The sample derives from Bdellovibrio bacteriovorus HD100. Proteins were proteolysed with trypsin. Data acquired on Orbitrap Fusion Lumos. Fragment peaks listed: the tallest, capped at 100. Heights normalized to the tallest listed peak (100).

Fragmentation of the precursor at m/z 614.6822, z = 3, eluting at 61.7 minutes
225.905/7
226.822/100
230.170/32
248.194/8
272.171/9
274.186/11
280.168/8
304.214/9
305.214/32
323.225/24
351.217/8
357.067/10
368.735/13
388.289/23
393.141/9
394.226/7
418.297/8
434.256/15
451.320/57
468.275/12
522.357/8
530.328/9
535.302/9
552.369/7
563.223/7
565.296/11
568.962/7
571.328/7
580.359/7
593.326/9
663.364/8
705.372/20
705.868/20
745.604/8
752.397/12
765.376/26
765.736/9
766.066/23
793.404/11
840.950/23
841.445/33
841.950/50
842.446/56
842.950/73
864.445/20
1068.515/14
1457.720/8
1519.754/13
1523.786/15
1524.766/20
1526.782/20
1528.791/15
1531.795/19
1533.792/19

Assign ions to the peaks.
y_1 +K[+304.2071] = 451.320; y_2 2+ +R = 304.214; y_3 2+ +E = 368.735; b_1 +[+304.2071]-E = 434.256; b_2 +M = 565.296; b_4 +AE = 765.376; b_5 +V = 864.445; y_6-H2O 2+ = 530.328; intact tag = 305.214

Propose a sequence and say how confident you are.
{"[+304.2071]-EMAEVLEERK[+304.2071]": 0.99}

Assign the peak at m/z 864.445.
The peak at m/z 864.445 is the ion b_5, which here means the first 5 residues (EMAEV), charge 1+.

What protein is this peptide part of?
Putative methyl accepting chemotaxis protein (Bd1340, Q6MNB9), residues 93 to 102.

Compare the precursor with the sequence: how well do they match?
m/z (calc) = 614.6811; error = +1.8 ppm.

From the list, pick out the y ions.
y1, y2 and y3.